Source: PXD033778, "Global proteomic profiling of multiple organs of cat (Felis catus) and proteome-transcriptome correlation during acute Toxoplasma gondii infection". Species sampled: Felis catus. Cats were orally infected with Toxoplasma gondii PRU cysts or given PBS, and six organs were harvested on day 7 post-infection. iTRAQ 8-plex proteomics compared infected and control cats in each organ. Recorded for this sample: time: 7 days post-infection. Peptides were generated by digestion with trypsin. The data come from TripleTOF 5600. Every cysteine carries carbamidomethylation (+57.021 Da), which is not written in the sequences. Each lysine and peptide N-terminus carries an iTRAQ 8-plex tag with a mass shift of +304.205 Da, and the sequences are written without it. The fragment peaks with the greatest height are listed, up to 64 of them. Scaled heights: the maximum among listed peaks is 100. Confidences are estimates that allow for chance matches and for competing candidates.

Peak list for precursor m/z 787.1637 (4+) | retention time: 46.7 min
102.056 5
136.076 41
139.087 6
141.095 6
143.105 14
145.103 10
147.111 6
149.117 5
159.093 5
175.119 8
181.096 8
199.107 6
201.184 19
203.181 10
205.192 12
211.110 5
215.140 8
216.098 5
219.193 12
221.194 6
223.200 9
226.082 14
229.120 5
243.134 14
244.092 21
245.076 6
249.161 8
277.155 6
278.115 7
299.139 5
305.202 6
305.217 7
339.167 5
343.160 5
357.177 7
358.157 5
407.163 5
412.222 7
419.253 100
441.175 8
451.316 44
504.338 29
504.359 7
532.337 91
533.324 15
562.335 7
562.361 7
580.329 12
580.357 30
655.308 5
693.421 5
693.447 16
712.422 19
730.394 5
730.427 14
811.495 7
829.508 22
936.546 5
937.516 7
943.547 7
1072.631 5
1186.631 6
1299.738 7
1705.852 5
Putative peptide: NIPTVNENLENYYLEVNELEK
Estimated probability: 99%
Mods: only the fixed ones
Error: -5.8 ppm
Bonds covered: 11 of 20
Protein's organism: Felis catus
Order not shown by the fragments: P3-T4, E7-N8, E10-Y12, Y13-E18
Peak labels:
102.056 5 unassigned
136.076 41 Imm-Y
139.087 6 unassigned
141.095 6 unassigned
143.105 14 unassigned
145.103 10 unassigned
147.111 6 unassigned
149.117 5 unassigned
159.093 5 unassigned
175.119 8 unassigned
181.096 8 int PT-H2O
199.107 6 int PT
201.184 19 unassigned
203.181 10 unassigned
205.192 12 unassigned
211.110 5 unassigned
215.140 8 int LE-CO
216.098 5 int NE-CO
219.193 12 unassigned
221.194 6 unassigned
223.200 9 unassigned
226.082 14 int NE-H2O
229.120 5 unassigned
243.134 14 int LE
244.092 21 int NE
245.076 6 unassigned
249.161 8 unassigned
277.155 6 int YL
278.115 7 unassigned
299.139 5 unassigned
305.202 6 unassigned
305.217 7 unassigned
339.167 5 int ENL-H2O
343.160 5 int VNE
357.177 7 int ENL
358.157 5 unassigned
407.163 5 unassigned
412.222 7 unassigned
419.253 100 b1
441.175 8 int NYY
451.316 44 y1
504.338 29 a2
504.359 7 unassigned
532.337 91 b2
533.324 15 unassigned
562.335 7 unassigned
562.361 7 unassigned
580.329 12 unassigned
580.357 30 y2
655.308 5 unassigned
693.421 5 unassigned
693.447 16 y3
712.422 19 b4-H2O
730.394 5 unassigned
730.427 14 b4
811.495 7 b5-H2O
829.508 22 b5
936.546 5 unassigned
937.516 7 unassigned
943.547 7 b6
1072.631 5 unassigned
1186.631 6 b8
1299.738 7 b9
1705.852 5 b12